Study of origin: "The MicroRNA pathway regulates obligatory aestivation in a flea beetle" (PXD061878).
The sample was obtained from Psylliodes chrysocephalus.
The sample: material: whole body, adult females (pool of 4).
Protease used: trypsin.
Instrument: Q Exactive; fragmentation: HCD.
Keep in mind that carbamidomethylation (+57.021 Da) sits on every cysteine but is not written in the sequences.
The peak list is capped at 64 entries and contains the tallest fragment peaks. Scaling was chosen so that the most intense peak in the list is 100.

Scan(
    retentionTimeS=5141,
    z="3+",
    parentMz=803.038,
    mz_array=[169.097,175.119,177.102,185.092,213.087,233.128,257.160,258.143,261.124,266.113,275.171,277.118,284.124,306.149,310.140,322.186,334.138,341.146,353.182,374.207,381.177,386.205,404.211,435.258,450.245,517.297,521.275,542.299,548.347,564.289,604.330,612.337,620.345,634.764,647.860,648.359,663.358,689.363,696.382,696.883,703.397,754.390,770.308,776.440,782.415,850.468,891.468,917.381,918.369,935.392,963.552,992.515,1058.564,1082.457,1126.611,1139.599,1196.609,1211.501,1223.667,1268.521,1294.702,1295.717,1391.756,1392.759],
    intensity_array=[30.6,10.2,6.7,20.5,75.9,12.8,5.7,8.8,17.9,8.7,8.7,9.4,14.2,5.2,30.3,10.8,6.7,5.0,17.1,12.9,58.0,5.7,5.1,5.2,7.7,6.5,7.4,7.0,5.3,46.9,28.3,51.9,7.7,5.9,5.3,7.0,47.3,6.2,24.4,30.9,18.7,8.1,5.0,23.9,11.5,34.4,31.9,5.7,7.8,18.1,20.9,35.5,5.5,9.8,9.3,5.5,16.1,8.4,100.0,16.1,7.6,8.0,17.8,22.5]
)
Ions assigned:
- y1, 175.12
- y2, 322.19
- y3, 450.25
- y4, 564.29
- y5, 663.36
- y6, 776.44
- y7, 891.47
- y8, 992.52
- y10, 1196.61
- b8, 935.39
- b9, 1082.46
- b10, 1211.50
- b11, 1268.52
- b7-H2O, 770.31
- b8-H2O, 917.38
- b8-NH3, 918.37
- FEG internal, 334.14
- PEN internal, 341.15
Peptide: LPENCSSFFEGFTDLVNQFR (99%)
PTMs: only the fixed ones
Chemical formula: C108H155N27O34S
Theoretical neutral mass: 2406.0950 Da
Backbone bonds with an ion: 12 of 19
Taxon: Psylliodes chrysocephalus
Neutral mass: 2406.092 Da
Order not shown by the fragments: L1-F8